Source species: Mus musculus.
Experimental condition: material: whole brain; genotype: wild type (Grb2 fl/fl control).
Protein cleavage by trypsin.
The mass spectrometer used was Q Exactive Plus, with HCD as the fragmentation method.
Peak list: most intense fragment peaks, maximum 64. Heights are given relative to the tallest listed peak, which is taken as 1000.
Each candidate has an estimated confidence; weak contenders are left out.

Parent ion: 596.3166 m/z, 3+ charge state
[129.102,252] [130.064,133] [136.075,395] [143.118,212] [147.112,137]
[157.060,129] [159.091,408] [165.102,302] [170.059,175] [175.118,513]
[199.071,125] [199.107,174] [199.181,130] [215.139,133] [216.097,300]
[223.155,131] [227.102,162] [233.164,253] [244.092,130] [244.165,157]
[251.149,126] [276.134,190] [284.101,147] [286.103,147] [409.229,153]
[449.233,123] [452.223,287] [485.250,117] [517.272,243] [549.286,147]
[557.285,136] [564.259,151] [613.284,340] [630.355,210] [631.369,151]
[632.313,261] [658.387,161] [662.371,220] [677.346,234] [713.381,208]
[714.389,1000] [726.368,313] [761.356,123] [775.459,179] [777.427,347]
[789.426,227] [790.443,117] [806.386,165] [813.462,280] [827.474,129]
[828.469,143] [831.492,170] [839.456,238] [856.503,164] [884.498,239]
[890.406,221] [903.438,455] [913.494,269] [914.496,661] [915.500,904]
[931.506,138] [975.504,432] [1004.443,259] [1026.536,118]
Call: RPLFAEVAPELDASGSK
Match probability: 99%
Formula: C79H127N21O26 | Calculated mass: 1785.9261 Da | Error: +1.0 ppm | Share of listed intensity explained: 30% | Source protein: Melanoma-associated antigen E1 (Magee1, Q6PCZ4) | Location: 679-695 | Stretches of unproven order: R1-E6, A13-S16
Matched peaks:
  714.389 b6
  175.118 b3-H2O^2
  903.438 y9
  613.284 PELDAS internal
  216.097 ASG internal
  452.223 y9^2
  813.462 b7
  129.102 y1-H2O
  884.498 b8
  677.346 y7
  806.386 y8
  856.503 a8
  564.259 y6
  147.112 y1
  449.233 y5